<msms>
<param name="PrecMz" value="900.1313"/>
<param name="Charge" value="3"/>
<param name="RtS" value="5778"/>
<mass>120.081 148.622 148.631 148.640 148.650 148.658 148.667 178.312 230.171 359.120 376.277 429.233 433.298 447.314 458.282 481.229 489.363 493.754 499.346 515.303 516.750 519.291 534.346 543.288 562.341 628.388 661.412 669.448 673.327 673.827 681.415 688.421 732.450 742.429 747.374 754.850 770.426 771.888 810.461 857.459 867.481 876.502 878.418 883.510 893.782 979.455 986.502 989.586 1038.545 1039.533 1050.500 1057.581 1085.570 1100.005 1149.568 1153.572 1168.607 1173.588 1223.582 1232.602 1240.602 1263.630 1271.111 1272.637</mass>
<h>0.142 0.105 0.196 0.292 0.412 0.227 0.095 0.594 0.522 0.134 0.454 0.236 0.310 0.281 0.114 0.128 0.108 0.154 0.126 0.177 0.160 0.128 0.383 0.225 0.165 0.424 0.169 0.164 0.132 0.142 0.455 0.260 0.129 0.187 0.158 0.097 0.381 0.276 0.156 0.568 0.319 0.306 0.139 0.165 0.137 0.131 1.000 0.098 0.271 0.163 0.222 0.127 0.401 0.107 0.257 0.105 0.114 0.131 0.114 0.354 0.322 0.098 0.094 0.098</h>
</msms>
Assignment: (tmt)-DLGINDEVM(ox)LLSDGNGEFTGK(tmt)
Confidence: secure, 99%
Modifications: a TMT 6/10/11-plex tag on the N-terminus, oxidation on M9 and a TMT 6/10/11-plex tag on K21
Calculated monoisotopic mass: 2697.3573 Da
Intensity explained: 50%
Bond coverage: 17 of 20
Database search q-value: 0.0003
Source protein: Peroxiredoxin-2E, chloroplastic (PRXIIE, Q949U7)
Protein's organism: Arabidopsis thaliana
Order taken from the database: D1-L2, G14-N15
Peak identities:
mz,ion
120.081,imm(F)
230.171,tag ion
359.120,int. NDE
376.277,y(1)
429.233,int. LLSD
433.298,y(2)
458.282,b(2)
515.303,b(3)
534.346,y(3)
628.388,b(4)
681.415,y(4)
742.429,b(5)
810.461,y(5)
857.459,b(6)
867.481,y(6)
986.502,b(7)
1038.545,y(8)
1057.581,a(8)
1085.570,b(8)
1153.572,y(9)
1168.607,b(9)-CH4SO
1223.582,y(10)-NH3
1232.602,b(9)
1240.602,y(10)
Further peaks fit a co-eluting peptide: (tmt)-LSSDDMTAVNNMSLLGSAVDAK(tmt)/3 at m/z 899.80, with y(2) 447.314, y(3) 562.341, y(4) 661.412, y(5) 732.450, b(5) 747.374, y(7) 876.502, b(6) 878.418, y(8) 989.586, b(8) 1050.500, b(9) 1149.568

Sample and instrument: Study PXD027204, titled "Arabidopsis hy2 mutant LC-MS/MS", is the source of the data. The sample was obtained from Arabidopsis thaliana. Sample details: strain: Col-4; material: seedlings; genotype: wild type; medium: half-strength Murashige and Skoog, 1% sucrose, agar; fraction: 5. The sample was digested using trypsin. Instrument: Orbitrap Fusion Lumos; fragmentation: HCD.